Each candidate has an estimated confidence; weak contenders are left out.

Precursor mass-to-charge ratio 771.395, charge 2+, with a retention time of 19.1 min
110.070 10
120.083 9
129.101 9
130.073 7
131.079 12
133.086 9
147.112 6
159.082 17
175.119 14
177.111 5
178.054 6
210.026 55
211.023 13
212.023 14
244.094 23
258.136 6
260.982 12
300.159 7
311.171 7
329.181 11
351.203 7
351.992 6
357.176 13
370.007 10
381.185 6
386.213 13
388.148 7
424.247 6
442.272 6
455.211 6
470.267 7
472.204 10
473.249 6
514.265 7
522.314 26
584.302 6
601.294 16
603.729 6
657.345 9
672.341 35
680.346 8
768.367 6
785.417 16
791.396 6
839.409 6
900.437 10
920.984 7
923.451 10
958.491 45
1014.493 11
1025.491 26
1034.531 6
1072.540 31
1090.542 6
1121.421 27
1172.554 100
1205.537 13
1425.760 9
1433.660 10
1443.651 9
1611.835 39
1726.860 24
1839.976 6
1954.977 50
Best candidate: ADLGLNPSNDGTVIR, probability 0.90
Modified residues: none; Backbone bonds with an ion: 5 of 14; Source protein: Ribosome-recycling factor (frr, Q6HEZ1); Residues: 85-99; Order not shown by the fragments: A1-L3, P7-I14
Ions assigned:
110.070 10 unknown
120.083 9 unknown
129.101 9 unknown
130.073 7 unknown
131.079 12 unknown
133.086 9 unknown
147.112 6 unknown
159.082 17 unknown
175.119 14 y1
177.111 5 unknown
178.054 6 unknown
210.026 55 unknown
211.023 13 unknown
212.023 14 unknown
244.094 23 unknown
258.136 6 unknown
260.982 12 unknown
300.159 7 b3
311.171 7 unknown
329.181 11 a4
351.203 7 unknown
351.992 6 unknown
357.176 13 b4
370.007 10 unknown
381.185 6 unknown
386.213 13 unknown
388.148 7 unknown
424.247 6 unknown
442.272 6 unknown
455.211 6 unknown
470.267 7 b5
472.204 10 unknown
473.249 6 unknown
514.265 7 unknown
522.314 26 unknown
584.302 6 b6
601.294 16 unknown
603.729 6 unknown
657.345 9 unknown
672.341 35 unknown
680.346 8 unknown
768.367 6 unknown
785.417 16 unknown
791.396 6 unknown
839.409 6 unknown
900.437 10 unknown
920.984 7 unknown
923.451 10 unknown
958.491 45 y9
1014.493 11 unknown
1025.491 26 unknown
1034.531 6 unknown
1072.540 31 y10
1090.542 6 unknown
1121.421 27 unknown
1172.554 100 unknown
1205.537 13 unknown
1425.760 9 unknown
1433.660 10 unknown
1443.651 9 unknown
1611.835 39 unknown
1726.860 24 unknown
1839.976 6 unknown
1954.977 50 unknown

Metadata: The sample originates from Bacillus thuringiensis. Protein digestion was performed with trypsin. Note that the instrument was TripleTOF 6600.